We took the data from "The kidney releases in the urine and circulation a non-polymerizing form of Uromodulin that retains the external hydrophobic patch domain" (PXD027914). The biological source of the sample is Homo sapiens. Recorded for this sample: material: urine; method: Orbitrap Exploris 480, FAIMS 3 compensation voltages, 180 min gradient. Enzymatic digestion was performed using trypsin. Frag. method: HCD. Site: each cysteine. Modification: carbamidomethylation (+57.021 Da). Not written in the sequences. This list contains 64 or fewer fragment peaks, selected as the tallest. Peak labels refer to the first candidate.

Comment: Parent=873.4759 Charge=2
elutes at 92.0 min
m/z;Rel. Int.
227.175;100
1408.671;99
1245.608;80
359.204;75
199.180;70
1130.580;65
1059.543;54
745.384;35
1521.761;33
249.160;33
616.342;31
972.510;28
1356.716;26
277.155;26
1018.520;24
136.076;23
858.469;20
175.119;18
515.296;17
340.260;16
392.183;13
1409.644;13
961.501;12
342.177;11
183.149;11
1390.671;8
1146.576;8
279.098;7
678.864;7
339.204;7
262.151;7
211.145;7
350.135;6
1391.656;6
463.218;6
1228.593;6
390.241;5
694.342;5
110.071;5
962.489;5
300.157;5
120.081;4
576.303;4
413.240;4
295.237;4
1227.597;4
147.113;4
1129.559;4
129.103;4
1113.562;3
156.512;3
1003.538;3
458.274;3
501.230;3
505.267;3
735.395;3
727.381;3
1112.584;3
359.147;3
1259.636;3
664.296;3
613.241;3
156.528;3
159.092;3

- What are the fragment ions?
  {"y1": 175.119, "y2": 262.151, "y6": 694.342, "y9": 961.501, "y10": 1018.520, "y11": 1146.576, "y12": 1259.636, "y13": 1356.716, "y13^2": 678.864, "y14^2": 735.395, "b2": 277.155, "b3": 390.241, "y11-NH3": 1129.559, "a2": 249.160, "imm(Y)": 136.076}

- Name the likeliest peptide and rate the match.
  YIIPLQGPGLTTTESR (confidence 99%)

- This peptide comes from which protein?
  Lysosomal alpha-glucosidase (GAA, P10253), residues 822 to 837.